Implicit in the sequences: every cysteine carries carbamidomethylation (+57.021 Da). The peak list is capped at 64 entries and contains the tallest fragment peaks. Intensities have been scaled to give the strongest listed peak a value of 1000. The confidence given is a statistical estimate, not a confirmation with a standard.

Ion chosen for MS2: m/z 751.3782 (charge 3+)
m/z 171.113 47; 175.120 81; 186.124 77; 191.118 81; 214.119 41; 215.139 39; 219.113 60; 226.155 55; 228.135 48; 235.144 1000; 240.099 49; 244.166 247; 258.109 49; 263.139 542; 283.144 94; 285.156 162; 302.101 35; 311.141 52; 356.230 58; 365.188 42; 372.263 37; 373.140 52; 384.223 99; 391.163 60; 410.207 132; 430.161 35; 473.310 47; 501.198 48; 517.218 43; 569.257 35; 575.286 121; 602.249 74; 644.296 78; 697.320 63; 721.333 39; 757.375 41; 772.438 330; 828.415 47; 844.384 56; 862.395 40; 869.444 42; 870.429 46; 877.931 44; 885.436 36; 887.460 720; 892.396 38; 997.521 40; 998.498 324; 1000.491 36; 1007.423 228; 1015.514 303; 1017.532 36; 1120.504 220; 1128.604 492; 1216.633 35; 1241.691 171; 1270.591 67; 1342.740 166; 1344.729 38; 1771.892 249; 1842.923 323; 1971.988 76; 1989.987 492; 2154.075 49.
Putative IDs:
1. VYFAGDEQTLLQN(deam)GNQTKPK [almost certain]
Modified residues: deamidation on N13; Monoisotopic mass: 2251.1121 Da; Precursor mass error: +0.3 ppm; Matched intensity: 75%; Backbone bonds with an ion: 12 of 19; Taxon: Enterobacter cloacae; Measured neutral mass: 2251.113 Da
Peak identities: 235.144 [a2], 887.460 [y8], 263.139 [b2], 1128.604 [y10], 1989.987 [y18], 772.438 [y7], 998.498 [y9-17], 1842.923 [y17], 1015.514 [y9], 1771.892 [y16], 244.166 [y2], 1241.691 [y11], 1342.740 [y12], 410.207 [b3], 283.144 [internal-YF-28], 191.118 [internal-FA-28], 1971.988 [y18-18], 391.163 [internal-FAGD], 219.113 [internal-FA], 226.155 [y2-18], 311.141 [internal-YF], 258.109 [internal-EQ], 240.099 [internal-EQ-18], 473.310 [y4], 870.429 [y8-17], 877.931 [y16-17^2+], 869.444 [y8-18], 997.521 [y9-18], 215.139 [internal-TL], 892.396 [b8-18], 372.263 [y3], 302.101 [internal-GDE], 430.161 [internal-GDEQ]

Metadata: The sample is from Enterobacter cloacae. Sample conditions: strain: ATCC 23355; material: cell lysate; extract: streptavidin enrichment of click-labelled proteins. Enzyme used for proteolysis: trypsin. Instrument | Q Exactive Plus. Where isotope peaks gave a fragment's charge, it was converted to its singly charged m/z.